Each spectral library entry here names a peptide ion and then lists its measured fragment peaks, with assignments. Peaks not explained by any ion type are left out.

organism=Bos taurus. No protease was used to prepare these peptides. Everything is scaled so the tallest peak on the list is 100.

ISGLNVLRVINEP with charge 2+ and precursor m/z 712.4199
<peaks>
116.071 : 41 = y1
173.129 : 12 = a2
201.123 : 13 = b2
227.102 : 27 = y2-H2O
240.134 : 14 = b3-H2O
244.093 : 27 = NE internal
258.144 : 13 = b3
584.343 : 14 = b6
654.888 : 19 = b12++
727.410 : 13 = y6
840.492 : 62 = y7
853.524 : 14 = b8
939.561 : 24 = y8
952.595 : 28 = b9
1053.598 : 75 = y9
1065.672 : 44 = b10
1179.718 : 60 = b11
1223.708 : 43 = y11
1308.757 : 100 = b12
1310.729 : 21 = y12
</peaks>
Match confidence: almost certain

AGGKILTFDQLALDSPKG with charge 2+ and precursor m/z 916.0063
<peaks>
186.123 : 3 = y2-H2O
226.153 : 2 = PK internal
243.144 : 1 = GGK internal
301.186 : 2 = y3
314.180 : 5 = b4
388.217 : 3 = y4
399.270 : 1 = a5
409.254 : 2 = b5-H2O
427.265 : 8 = b5
503.244 : 1 = y5
540.348 : 6 = b6
616.329 : 1 = y6
641.396 : 3 = b7
687.367 : 2 = y7
903.490 : 1 = b9
928.509 : 2 = y9
1043.535 : 4 = y10
1190.602 : 8 = y11
1291.647 : 16 = y12
1404.730 : 17 = y13
1443.791 : 1 = b14
1444.782 : 2 = b14 iso1
1517.813 : 7 = y14
1530.805 : 3 = b15
1830.990 : 100 = parent
</peaks>
Match confidence: almost certain

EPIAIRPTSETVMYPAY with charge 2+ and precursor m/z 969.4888
<peaks>
104.052 : 3 = M immonium
136.075 : 10 = Y immonium
141.102 : 8 = PA-CO internal
169.097 : 23 = PA internal
182.080 : 2 = y1
233.128 : 1 = YP-CO internal
253.117 : 5 = y2
261.122 : 3 = YP internal
332.159 : 4 = y3-H2O
350.169 : 60 = y3
393.211 : 2 = b4-H2O
506.295 : 3 = b5-H2O
513.232 : 14 = y4
662.397 : 2 = b6-H2O
680.407 : 2 = b6
1076.570 : 3 = b10-H2O
1094.580 : 3 = b10
1177.615 : 17 = b11-H2O
1195.629 : 17 = b11
1266.699 : 9 = a12
1276.690 : 21 = b12-H2O
1294.697 : 42 = b12
1397.741 : 8 = a13
1407.723 : 9 = b13-H2O
1414.651 : 2 = y12
1425.734 : 50 = b13
1527.746 : 1 = y13
1560.803 : 34 = a14
1570.781 : 11 = b14-H2O
1588.797 : 100 = b14
1598.775 : 2 = y14
1937.966 : 5 = parent
</peaks>
Match confidence: almost certain

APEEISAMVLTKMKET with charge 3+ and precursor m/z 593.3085
<peaks>
141.102 : 5 = a2
169.097 : 4 = b2
227.102 : 2 = PE internal
231.097 : 3 = y2-H2O
259.091 : 2 = EE internal
298.139 : 2 = b3
356.144 : 2 = PEE internal
427.181 : 2 = b4
469.228 : 2 = PEEI internal
508.242 : 2 = y4
627.296 : 2 = b6
636.336 : 3 = y5
698.334 : 3 = b7
737.384 : 11 = y6
829.372 : 4 = b8
850.468 : 14 = y7
928.440 : 3 = b9
949.535 : 6 = y8
1080.575 : 4 = y9
1151.610 : 3 = y10
1238.643 : 13 = y11
1351.726 : 9 = y12
1480.772 : 12 = y13
1591.796 : 5 = y14-H2O
1609.813 : 22 = y14
1688.855 : 11 = y15-H2O
1706.868 : 100 = y15
1777.900 : 43 = parent
</peaks>
Match confidence: almost certain